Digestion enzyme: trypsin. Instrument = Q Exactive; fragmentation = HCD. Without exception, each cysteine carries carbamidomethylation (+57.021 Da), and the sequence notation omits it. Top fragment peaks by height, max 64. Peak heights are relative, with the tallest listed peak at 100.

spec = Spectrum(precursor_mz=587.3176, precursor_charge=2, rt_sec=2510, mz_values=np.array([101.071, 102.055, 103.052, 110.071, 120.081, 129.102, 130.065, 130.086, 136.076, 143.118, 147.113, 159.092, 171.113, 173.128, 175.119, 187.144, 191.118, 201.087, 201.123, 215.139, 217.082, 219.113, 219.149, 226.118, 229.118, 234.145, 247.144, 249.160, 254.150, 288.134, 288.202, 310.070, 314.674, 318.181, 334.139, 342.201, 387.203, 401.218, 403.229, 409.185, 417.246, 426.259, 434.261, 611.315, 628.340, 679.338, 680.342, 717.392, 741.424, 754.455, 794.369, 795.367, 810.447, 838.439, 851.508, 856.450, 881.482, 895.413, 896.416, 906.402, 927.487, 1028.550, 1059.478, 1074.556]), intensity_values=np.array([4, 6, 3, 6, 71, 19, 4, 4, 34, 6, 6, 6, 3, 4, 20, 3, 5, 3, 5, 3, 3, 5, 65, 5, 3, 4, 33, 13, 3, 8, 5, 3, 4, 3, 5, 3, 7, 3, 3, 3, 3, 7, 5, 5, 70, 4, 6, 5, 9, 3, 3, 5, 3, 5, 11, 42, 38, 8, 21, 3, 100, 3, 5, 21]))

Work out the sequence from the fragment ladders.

Precursor record: m/z 587.3176 | charge 2+ | neutral mass 1172.621 Da.

We read the y series from the C-terminus, starting from water plus a proton (19.018):
y1 175.119: +156.101 = R
y3 403.229: +228.110 = a gap that fits D + L/I, or E + V, or M + P (order open)
y5 628.340: +225.111 = a gap that fits P + Q (order open)
y6 741.424: +113.084 = L/I
y7 856.450: +115.026 = a mass that would fit D
y8 927.487: +71.037 = A
y9 1074.556: +147.069 = F
The last y ion falls 99.07 short of MH+, which corresponds to V

b ladder from the N-terminus, baseline proton = 1.007:
b2 247.144: +246.137 = a gap that fits F + V (order open)
b3 318.181: +71.037 = A

Combined: VFA[gap 115.026]L[gap 225.111][gap 228.110]R. These steps give only the mass of each gap. Each L may be isoleucine.

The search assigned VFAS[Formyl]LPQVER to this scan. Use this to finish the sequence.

S[Formyl] weighs 115.027, for the gap of 115.026.
PQ weighs 225.111, for the gap of 225.111.
VE weighs 228.111, for the gap of 228.110.
The whole peptide comes to 1172.619 Da, against 1172.621 measured.

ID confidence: 0.90
Annotation: 101.071 imm. Q, 102.055 imm. E, 120.081 imm. F, 175.119 y1, 191.118 internal-FA-CO, 201.123 internal-S[Formyl]L-CO, 219.113 internal-FA, 219.149 a2, 226.118 internal-PQ, 229.118 internal-S[Formyl]L, 247.144 b2, 314.674 y5++, 318.181 b3, 334.139 internal-FAS[Formyl], 403.229 y3, 611.315 y5-NH3, 628.340 y5, 741.424 y6, 838.439 y7-H2O, 856.450 y7, 927.487 y8, 1074.556 y9